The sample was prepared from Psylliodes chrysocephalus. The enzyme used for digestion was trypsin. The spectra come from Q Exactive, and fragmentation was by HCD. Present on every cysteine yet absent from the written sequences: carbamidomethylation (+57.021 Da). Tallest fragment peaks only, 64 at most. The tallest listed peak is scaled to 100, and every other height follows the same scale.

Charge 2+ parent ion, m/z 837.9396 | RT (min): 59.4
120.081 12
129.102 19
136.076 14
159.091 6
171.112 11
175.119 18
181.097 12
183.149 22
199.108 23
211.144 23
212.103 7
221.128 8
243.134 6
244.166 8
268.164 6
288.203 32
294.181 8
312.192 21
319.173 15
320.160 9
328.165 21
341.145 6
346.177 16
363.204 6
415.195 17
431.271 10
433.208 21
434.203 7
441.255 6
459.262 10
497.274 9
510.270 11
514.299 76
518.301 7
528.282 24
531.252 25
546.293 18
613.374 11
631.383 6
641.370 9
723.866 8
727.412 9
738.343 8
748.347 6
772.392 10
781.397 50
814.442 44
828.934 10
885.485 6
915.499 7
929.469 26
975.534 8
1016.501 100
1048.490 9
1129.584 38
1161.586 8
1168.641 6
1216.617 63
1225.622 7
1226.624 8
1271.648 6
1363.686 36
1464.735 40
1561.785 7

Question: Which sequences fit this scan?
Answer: IPTFSISDSNVPEIR - 0.99

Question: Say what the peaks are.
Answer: y1 175.119, y2 288.203, y4 514.299, y6 727.412, y7 814.442, y8 929.469, y9 1016.501, y10 1129.584, y11 1216.617, y12 1363.686, y13 1464.735, y14 1561.785, y14++ 781.397, b2 211.144, b3 312.192, b4 459.262, b5 546.293, b11 1161.586, y4-NH3 497.274, y13-H2O++ 723.866, y14-H2O++ 772.392, b3-H2O 294.181, b5-H2O 528.282, b6-H2O 641.370, a2 183.149, a5 518.301, parent-H2O++ 828.934, int PT-CO 171.112, int PT-H2O 181.097, int PT 199.108, int EI 243.134, int PTF-H2O 328.165, int PTF 346.177, int PTFS 433.208, imm F 120.081

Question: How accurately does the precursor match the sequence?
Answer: Error in ppm: +1.3 (calculated m/z 837.9385).

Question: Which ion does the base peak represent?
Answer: The ion at m/z 1016.501 is y9, corresponding to the last 9 residues (SDSNVPEIR), charge 1+.

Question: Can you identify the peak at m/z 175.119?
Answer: Peak m/z 175.119 -> y1: the last residue (R), charge 1+.

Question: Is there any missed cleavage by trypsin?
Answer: No missed sites.